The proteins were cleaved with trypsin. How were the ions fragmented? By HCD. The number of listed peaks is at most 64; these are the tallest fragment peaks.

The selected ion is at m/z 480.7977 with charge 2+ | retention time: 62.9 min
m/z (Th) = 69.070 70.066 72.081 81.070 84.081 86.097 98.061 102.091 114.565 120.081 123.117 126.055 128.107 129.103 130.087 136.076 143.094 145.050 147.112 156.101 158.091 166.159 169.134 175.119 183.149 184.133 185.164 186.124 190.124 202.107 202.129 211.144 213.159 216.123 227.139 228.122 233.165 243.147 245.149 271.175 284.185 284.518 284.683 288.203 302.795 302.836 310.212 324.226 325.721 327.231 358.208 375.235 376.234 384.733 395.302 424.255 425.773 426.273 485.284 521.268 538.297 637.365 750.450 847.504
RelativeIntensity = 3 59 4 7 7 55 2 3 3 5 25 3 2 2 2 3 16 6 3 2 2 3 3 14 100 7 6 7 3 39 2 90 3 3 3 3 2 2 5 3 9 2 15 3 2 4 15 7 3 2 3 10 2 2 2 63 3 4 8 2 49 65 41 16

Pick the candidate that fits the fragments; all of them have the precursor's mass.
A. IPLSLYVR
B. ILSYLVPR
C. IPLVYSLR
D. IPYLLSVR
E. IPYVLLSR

IPLVYSLR (C).

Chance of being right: 0.99
Fragment annotation:
ion	m/z
imm. P	70.066
imm. V	72.081
imm. L/I	86.097
imm. Y	136.076
y1-NH3	158.091
y1	175.119
a2	183.149
int(LV-CO)	185.164
b2	211.144
int(LV)	213.159
y2-NH3	271.175
y2	288.203
int(PLV)	310.212
b3	324.226
y3-NH3	358.208
y3	375.235
y7++	424.255
y4-NH3	521.268
y4	538.297
y5	637.365
y6	750.450
y7	847.504